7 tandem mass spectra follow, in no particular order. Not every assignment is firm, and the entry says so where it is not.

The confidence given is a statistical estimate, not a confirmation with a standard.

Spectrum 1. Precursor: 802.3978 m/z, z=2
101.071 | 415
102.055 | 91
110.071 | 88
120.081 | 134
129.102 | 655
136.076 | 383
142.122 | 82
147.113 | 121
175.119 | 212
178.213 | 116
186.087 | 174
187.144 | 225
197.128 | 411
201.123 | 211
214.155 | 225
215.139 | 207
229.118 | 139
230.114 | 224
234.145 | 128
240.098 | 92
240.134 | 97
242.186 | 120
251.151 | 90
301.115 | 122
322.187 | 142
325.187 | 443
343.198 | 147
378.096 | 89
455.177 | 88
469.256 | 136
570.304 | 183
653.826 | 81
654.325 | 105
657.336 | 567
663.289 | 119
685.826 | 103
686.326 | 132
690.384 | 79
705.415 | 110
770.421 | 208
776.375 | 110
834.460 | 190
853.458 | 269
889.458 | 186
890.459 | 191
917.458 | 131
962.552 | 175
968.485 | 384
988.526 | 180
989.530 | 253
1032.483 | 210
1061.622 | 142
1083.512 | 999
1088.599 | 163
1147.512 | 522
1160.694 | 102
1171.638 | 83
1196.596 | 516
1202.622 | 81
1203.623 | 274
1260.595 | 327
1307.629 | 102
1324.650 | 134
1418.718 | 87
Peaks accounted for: {"y1+": 175.119, "y2+": 322.187, "y3+": 469.256, "y4+": 570.304, "y5+": 657.336, "y6+": 770.421, "y7+": 917.458, "y8+": 1032.483, "y9+": 1147.512, "y10+": 1260.595, "b2+": 215.139, "b3+": 343.198, "y7-CH4SO+": 853.458, "y8-CH4SO+": 968.485, "y9-CH4SO+": 1083.512, "y10-CH4SO+": 1196.596, "y11-CH4SO+": 1324.650, "y11-H2O++": 685.826, "b2-H2O+": 197.128, "b3-H2O+": 325.187, "a2+": 187.144, "DDM[+15.9949] internal": 378.096, "immonium Q": 101.071, "immonium F": 120.081, "y11-H2O++ 13C": 686.326}
Top hit: LTQIDDM[+15.9949]ISTFFR at M+1
Probability correct: 99%
Close rivals: -
Calculated monoisotopic mass: 1601.7759 Da
Order not shown by the fragments: L1-T2

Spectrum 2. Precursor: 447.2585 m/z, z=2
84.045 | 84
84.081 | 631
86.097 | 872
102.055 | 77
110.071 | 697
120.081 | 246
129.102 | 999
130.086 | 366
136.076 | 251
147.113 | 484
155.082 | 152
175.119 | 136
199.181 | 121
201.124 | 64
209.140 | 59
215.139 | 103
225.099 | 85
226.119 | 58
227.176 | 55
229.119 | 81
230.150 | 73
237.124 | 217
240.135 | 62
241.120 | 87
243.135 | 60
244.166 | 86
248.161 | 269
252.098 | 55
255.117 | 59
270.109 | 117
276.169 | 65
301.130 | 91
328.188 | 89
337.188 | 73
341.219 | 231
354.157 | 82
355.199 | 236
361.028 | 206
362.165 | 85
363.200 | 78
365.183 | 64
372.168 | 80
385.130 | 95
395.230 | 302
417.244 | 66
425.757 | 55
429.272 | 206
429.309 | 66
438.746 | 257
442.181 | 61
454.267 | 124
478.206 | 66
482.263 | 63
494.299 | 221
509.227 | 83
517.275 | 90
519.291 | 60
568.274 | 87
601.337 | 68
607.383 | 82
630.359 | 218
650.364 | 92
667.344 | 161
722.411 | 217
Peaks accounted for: none made
Top hit: no peptide assigned

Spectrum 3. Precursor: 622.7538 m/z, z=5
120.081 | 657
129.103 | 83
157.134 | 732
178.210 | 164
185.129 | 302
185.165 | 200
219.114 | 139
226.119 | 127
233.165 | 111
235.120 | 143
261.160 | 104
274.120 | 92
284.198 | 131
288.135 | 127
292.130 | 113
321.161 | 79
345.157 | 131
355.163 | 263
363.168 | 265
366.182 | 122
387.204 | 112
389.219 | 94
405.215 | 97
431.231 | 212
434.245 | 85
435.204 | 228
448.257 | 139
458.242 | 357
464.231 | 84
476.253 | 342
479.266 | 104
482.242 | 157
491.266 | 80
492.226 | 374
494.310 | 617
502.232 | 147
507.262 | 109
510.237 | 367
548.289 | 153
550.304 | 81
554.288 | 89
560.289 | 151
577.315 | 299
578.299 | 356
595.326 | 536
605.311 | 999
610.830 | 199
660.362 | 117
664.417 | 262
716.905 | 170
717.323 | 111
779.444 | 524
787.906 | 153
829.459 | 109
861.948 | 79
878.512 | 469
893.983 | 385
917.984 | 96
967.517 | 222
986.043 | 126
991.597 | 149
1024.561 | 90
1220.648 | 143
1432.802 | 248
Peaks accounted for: none made
Top hit: no reliable match

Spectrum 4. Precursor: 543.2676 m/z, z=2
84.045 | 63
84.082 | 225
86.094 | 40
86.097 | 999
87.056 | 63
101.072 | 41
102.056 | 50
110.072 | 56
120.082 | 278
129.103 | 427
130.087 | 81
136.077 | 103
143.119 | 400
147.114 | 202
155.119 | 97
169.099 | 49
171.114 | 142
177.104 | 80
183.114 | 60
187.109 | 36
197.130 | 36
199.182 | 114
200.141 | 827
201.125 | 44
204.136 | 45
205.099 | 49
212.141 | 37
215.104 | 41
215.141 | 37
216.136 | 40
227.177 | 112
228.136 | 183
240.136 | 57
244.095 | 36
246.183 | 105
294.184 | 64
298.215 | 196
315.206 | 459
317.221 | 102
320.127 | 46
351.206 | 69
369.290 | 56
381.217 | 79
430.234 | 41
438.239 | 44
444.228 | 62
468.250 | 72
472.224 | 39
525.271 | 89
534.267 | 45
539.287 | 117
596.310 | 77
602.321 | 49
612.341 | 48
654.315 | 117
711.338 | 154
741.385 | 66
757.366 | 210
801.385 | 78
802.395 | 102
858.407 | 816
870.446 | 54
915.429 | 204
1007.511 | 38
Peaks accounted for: {"y1+": 147.114, "y3+": 317.221, "b1+": 171.114, "b2+": 228.136, "y1-H2O+": 129.103, "y1-NH3+": 130.087, "b4-NH3+": 472.224, "a1+": 143.119, "a2+": 200.141, "precursor-H2O++": 534.267, "immonium K-NH3": 84.082, "immonium L/I": 86.097, "immonium N": 87.056, "immonium F": 120.082}
Top hit: [+42.0106]-KGNFS[+79.9663]IGIK
Probability correct: 90%
Close rivals: -
Calculated monoisotopic mass: 1084.5318 Da
Order not shown by the fragments: N3-I6, G7-I8

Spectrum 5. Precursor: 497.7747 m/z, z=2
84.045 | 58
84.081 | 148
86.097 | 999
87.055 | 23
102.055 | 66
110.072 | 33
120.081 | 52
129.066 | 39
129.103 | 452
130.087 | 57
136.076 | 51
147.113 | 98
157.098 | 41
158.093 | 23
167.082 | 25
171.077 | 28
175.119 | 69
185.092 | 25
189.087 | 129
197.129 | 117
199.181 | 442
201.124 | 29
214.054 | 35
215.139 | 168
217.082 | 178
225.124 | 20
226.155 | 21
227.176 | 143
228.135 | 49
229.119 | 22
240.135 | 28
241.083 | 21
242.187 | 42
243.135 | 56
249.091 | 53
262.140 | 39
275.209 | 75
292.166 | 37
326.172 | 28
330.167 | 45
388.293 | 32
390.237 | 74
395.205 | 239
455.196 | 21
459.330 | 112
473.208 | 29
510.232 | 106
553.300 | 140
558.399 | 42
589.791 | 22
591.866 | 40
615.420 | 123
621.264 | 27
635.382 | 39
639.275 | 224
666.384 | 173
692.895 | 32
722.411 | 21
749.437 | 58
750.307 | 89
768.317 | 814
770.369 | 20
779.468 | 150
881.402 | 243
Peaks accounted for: {"y1+": 175.119, "y3+": 395.205, "y4+": 510.232, "y5+": 639.275, "b2+": 227.176, "y1-NH3+": 158.093, "y5-H2O+": 621.264, "a2+": 199.181, "immonium E-H2O": 84.045, "immonium K-NH3": 84.081, "immonium L/I": 86.097, "immonium E": 102.055, "immonium Y": 136.076}
Top hit: ILKEN[+0.9840]GYR at M+1
Probability correct: 99%
Close rivals: -
Calculated monoisotopic mass: 992.5291 Da
Order not shown by the fragments: G6-Y7

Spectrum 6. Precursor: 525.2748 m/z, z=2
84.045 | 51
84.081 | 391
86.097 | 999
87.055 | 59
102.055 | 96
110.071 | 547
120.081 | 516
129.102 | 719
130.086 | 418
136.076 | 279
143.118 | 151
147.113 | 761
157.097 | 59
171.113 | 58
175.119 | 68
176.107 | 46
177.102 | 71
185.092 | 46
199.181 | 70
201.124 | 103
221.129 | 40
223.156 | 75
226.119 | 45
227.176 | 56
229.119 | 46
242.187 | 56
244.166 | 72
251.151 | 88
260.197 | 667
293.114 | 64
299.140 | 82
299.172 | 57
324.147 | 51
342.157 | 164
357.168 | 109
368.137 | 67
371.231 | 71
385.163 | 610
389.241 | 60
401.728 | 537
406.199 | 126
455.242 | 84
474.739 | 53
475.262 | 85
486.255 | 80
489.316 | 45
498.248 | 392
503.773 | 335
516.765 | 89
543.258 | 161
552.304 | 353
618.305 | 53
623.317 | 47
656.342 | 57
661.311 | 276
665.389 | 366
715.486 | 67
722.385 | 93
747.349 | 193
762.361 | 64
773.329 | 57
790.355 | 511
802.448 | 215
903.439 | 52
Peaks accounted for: none made
Top hit: unassigned

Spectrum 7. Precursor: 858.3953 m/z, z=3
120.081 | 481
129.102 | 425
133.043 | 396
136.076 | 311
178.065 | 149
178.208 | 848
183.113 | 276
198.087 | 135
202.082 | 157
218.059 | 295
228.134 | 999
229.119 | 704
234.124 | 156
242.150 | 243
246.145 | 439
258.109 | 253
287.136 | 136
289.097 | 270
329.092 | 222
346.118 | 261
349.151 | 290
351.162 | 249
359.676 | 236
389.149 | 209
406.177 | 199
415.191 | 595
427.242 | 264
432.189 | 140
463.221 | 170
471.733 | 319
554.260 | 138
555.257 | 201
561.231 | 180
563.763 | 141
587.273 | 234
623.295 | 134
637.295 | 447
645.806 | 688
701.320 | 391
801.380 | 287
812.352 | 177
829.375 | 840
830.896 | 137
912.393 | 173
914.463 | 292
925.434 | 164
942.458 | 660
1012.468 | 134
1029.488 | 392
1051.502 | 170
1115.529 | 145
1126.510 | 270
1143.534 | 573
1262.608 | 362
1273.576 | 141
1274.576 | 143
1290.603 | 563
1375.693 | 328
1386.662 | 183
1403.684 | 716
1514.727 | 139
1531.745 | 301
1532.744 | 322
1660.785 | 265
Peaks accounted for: none made
Top hit: no confident match

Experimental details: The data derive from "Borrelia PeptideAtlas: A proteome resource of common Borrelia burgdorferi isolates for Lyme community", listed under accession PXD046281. In terms of species, the sample is from Borreliella burgdorferi.